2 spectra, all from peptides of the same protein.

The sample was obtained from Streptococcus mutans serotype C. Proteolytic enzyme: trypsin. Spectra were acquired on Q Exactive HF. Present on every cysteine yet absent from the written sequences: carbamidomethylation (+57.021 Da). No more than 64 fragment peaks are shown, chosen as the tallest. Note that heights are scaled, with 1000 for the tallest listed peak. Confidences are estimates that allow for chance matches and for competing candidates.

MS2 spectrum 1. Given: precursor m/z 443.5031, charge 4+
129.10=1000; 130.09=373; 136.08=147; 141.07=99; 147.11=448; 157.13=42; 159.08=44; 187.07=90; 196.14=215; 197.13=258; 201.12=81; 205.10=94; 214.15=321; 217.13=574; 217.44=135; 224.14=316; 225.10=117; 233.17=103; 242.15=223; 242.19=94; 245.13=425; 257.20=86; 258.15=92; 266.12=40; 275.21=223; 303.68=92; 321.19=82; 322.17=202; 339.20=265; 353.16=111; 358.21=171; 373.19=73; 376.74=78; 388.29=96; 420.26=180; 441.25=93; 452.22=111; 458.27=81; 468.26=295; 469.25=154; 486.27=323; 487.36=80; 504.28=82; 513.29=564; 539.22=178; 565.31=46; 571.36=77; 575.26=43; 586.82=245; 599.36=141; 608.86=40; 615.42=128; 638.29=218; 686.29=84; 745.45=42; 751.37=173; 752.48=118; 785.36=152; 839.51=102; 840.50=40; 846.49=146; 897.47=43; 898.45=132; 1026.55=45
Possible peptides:
  QLPFLFGESHQVLKK	0.99
Annotated peaks:
y1 +K	147.11
y2 +K	275.21
y3 +L	388.29
y4 +V	487.36
y5 +Q	615.42
y6 +H	752.48
y6++	376.74
y7 +S	839.51
y7++	420.26
y9++ +GE	513.29
y10++ +F	586.82
b2 +QL	242.15
b3 +P	339.20
b4 +F	486.27
b5 +L	599.36
y1-H2O	129.10
y1-NH3	130.09
y2-H2O	257.20
b2-H2O	224.14
b3-H2O	321.19
b3-NH3	322.17
b4-H2O	468.26
a2	214.15
a4	458.27
internal GE-CO	159.08
internal GE	187.07
internal FG	205.10
internal PF-CO	217.13
internal SH	225.10
internal LK	242.19
internal PF	245.13
internal HQ	266.12
internal SHQ	353.16
internal LPF	358.21
internal SHQV	452.22

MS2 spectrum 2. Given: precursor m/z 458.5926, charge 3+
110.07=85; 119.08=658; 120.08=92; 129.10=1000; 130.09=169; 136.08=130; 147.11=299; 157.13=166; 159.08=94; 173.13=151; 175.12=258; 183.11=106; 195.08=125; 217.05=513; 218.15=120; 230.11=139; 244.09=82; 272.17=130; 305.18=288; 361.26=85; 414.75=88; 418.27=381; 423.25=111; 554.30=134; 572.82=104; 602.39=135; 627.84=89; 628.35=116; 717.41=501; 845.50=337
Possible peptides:
  TQDAIKDALLSAK	0.99
Annotated peaks:
y1 +K	147.11
y2 +A	218.15
y3 +S	305.18
y4 +L	418.27
y6 +AL	602.39
y7 +D	717.41
y8 +K	845.50
y8++	423.25
y11++ +DAI	572.82
b2 +TQ	230.11
y1-H2O	129.10
y1-NH3	130.09
y8-NH3++	414.75
y12-NH3++	628.35
internal SA	159.08

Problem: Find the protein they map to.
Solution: ATP phosphoribosyltransferase regulatory subunit (hisZ, Q8DTQ5).

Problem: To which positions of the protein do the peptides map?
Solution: TQDAIKDALLSAK (127-139), QLPFLFGESHQVLKK (206-220).

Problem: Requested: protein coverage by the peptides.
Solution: Coverage: 28 of 320 residues, 9%.